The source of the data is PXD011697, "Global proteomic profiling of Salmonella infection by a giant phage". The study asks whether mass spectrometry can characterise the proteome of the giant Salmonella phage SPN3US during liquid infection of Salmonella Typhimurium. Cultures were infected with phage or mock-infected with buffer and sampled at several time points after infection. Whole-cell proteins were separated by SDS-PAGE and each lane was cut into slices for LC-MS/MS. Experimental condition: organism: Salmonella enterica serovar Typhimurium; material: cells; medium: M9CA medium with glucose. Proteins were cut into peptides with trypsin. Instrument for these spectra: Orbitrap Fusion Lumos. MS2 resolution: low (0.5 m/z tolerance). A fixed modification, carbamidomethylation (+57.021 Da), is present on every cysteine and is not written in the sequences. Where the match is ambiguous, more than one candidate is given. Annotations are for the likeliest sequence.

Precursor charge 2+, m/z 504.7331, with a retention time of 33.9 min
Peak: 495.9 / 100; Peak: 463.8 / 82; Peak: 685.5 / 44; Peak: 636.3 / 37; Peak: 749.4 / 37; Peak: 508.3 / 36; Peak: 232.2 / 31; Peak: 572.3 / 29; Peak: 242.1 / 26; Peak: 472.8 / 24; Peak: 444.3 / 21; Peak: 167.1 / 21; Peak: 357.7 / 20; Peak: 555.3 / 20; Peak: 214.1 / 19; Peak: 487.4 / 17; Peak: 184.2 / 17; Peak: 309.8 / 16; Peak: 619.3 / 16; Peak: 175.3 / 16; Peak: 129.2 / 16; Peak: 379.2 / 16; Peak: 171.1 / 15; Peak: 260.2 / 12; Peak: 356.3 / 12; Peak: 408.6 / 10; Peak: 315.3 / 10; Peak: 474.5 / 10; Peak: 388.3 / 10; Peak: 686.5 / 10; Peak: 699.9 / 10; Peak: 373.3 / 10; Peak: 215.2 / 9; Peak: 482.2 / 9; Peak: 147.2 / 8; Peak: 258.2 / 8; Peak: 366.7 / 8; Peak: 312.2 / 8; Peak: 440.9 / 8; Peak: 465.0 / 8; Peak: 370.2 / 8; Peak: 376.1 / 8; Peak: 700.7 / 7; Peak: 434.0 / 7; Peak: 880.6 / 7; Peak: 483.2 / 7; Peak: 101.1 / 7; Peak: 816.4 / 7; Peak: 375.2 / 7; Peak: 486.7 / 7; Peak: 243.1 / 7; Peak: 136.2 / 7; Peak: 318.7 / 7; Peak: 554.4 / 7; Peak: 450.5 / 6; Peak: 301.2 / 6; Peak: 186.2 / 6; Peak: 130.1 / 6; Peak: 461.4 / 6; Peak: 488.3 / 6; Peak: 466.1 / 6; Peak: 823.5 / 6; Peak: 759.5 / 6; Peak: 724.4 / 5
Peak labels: 175.3 is y1 | 379.2 is y3 | 508.3 is y4 | 636.3 is y5 | 318.7 is y5^2 | 749.4 is y6 | 375.2 is y6^2 | 440.9 is y7^2 | 260.2 is b2 | 373.3 is b3 | 214.1 is y2-18 | 242.1 is b2-18 | 356.3 is b3-17 | 759.5 is b6-18 | 816.4 is b7-18 | 101.1 is a1 | 232.2 is y2 or a2 | 495.9 is prec-18^2
ID: QMLQEM(ox)GR (prob. 99%)
PTMs: oxidation on M6
Precursor mass error: -1.2 ppm
Backbone bonds with an ion: 6 of 7
Residues whose order the peaks leave open: M6-G7